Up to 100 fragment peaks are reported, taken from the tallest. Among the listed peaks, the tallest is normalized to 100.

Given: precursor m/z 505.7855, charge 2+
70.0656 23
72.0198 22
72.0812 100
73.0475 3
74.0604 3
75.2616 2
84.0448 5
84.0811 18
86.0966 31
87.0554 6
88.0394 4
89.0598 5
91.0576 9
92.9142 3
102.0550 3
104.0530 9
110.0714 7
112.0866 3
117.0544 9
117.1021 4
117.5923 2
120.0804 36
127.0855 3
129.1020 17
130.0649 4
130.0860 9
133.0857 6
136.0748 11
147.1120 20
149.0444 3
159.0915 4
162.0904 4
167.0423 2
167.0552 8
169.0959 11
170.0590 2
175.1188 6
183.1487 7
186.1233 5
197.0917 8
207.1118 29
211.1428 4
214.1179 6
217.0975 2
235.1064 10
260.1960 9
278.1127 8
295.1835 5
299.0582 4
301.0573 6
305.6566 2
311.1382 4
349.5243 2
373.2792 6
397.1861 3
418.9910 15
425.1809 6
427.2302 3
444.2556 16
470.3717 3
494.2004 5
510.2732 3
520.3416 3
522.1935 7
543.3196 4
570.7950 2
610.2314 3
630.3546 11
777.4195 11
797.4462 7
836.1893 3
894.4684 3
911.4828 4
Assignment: VNGGYFILK (99%)
Mods: none; Molecular formula: C49H75N11O12; Calculated monoisotopic mass: 1009.5597 Da; Precursor mass error: -3.2 ppm; Bond coverage: 6 of 8; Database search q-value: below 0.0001; Protein match: Glucose-1-phosphate cytidylyltransferase (rfbF, A0A0K2GFR5); Observed mass: 1009.556 Da; Order not fixed by the main ion series: G3-Y5
Matched peaks: immonium V (72.0812), immonium K-NH3 (84.0811), immonium L/I (86.0966), immonium N (87.0554), immonium F (120.0804), y1-H2O (129.1020), y1-NH3 (130.0860), immonium Y (136.0748), y1 (147.1120), a2 (186.1233), b2-NH3 (197.0917), b2 (214.1179), y2 (260.1960), internal-GGY (278.1127), b4-NH3 (311.1382), y3 (373.2792), internal-GGYF (425.1809), y4 (520.3416), y7 (797.4462), y8-NH3 (894.4684), y8 (911.4828)

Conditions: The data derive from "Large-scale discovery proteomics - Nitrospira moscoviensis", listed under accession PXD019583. Sample from Nitrospira moscoviensis. The sample: run type: fraction series; strain: M-1; genome: NZ_CP011801.1; material: cells; medium: NOB mineral salts medium with nitrite; setting: membrane bioreactor, steady state; extract: soluble protein fraction, high pH reversed-phase fractionated; fraction: high pH fraction 8. Proteolysis was carried out with trypsin. Instrument for these spectra: Q Exactive.